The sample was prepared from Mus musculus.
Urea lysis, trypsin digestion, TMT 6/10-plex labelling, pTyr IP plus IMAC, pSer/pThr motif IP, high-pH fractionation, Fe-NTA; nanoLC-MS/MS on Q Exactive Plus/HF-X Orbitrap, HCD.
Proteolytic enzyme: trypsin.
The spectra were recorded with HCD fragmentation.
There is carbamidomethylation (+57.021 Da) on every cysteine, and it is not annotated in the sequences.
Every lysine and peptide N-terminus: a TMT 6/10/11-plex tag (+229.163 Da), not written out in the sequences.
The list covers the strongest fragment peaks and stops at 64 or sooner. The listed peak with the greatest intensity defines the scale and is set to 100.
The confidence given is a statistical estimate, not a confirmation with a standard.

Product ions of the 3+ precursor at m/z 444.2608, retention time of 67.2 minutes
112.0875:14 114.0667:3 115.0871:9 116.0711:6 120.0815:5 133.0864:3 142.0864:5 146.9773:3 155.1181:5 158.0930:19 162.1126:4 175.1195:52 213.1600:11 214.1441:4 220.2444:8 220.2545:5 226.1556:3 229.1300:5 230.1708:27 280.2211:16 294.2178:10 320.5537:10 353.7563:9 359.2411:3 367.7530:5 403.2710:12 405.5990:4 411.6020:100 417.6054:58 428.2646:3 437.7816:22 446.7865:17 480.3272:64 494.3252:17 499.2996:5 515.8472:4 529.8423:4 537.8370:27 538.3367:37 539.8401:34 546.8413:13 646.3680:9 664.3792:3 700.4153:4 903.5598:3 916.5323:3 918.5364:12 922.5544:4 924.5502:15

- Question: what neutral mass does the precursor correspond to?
  Multiplying (m/z − 1.00728) by 3 gives a neutral mass of 1329.761 Da.

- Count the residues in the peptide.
  Number of residues: 7.

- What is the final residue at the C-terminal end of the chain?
  Arginine (R)

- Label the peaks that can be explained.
  175.1195 y1 +R; 359.2411 y3 +IA; 294.2178 b1++ +K; 367.7530 b2++ +F; 403.2710 b3++ +A; 158.0930 y1-NH3; 229.1300 y2-NH3; 428.2646 y4-H3PO4; 499.2996 y5-H3PO4; 646.3680 y6-H3PO4; 437.7816 b4-H3PO4++; 494.3252 b5-H3PO4++; 529.8423 b6-H3PO4++; 411.6020 precursor-H3PO4+++; 112.0875 R-NH3 immonium; 120.0815 F immonium; 230.1708 cleaved tag

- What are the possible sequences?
  KFAS(ph)IAR
Estimated confidence: 0.99
Other candidates: none close

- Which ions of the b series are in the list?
  b1, b2 and b3.